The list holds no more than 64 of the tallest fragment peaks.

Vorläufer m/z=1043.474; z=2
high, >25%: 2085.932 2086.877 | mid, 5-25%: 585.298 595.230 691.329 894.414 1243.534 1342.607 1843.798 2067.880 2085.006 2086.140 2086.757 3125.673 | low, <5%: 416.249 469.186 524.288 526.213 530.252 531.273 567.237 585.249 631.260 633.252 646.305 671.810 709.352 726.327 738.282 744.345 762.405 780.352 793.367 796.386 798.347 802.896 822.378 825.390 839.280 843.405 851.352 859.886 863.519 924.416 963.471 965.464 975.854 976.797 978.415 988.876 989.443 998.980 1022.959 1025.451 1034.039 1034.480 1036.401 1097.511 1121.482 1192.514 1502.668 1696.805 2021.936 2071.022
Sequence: EIEDGSIVM(+15.99)MATFDDPATK
Probability correct: 0.65
Alternative assignments: EIEDGSIVMM(+15.99)ATFDDPATK, 0.35
Observed mass: 2084.933 Da
Fragment ions (best match): {"416.249": "y(4)", "469.186": "b(4)-H2O", "526.213": "b(5)-H2O", "531.273": "y(5)", "631.260": "b(6)", "646.305": "y(6)", "671.810": "y(12)++", "726.327": "b(7)-H2O", "744.345": "b(7)", "793.367": "y(7)", "825.390": "b(8)-H2O", "843.405": "b(8)", "894.414": "y(8)", "965.464": "y(9)", "1034.480": "precursor-H2O++", "1121.482": "b(10)", "1192.514": "b(11)", "1243.534": "y(11)", "1342.607": "y(12)", "1843.798": "y(17)", "2085.932": "precursor"}

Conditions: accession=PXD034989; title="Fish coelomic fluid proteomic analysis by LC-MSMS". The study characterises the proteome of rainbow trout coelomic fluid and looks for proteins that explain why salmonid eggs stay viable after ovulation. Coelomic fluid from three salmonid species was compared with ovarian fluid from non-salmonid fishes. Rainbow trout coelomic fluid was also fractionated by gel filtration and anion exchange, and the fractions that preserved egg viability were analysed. Digestion: trypsin. For these measurements the instrument was timsTOF Pro.